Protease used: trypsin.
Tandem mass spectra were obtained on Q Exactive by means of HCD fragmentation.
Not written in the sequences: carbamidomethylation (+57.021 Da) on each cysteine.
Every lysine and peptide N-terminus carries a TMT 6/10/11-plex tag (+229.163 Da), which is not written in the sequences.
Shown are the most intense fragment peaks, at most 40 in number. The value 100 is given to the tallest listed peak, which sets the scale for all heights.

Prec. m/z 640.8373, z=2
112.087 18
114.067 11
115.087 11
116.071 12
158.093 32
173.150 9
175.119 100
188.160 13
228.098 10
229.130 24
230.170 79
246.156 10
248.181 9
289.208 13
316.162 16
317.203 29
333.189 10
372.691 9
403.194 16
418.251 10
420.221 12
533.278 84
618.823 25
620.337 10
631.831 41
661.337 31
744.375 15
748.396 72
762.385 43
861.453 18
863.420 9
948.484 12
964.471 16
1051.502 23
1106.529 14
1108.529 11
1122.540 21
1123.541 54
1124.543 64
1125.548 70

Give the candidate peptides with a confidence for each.
STDQTVSSAR [99%]

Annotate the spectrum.
immonium R-17 at 112.09, y1-17 at 158.09, y1 at 175.12, y2-17 at 229.13, whole tag at 230.17, y2 at 246.16, a1 at 289.21, y3-17 at 316.16, b1 at 317.20, y3 at 333.19, y4-17 at 403.19, b2 at 418.25, y4 at 420.22, b3 at 533.28, y6 at 620.34, prec-18^2+ at 631.83, b4 at 661.34, b5-18 at 744.38, y7 at 748.40, b5 at 762.39, b6 at 861.45, y8 at 863.42, b7 at 948.48, y9 at 964.47

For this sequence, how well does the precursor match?
A theoretical m/z of 640.8358 puts the error at +2.3 ppm.

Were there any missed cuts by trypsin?
There are none.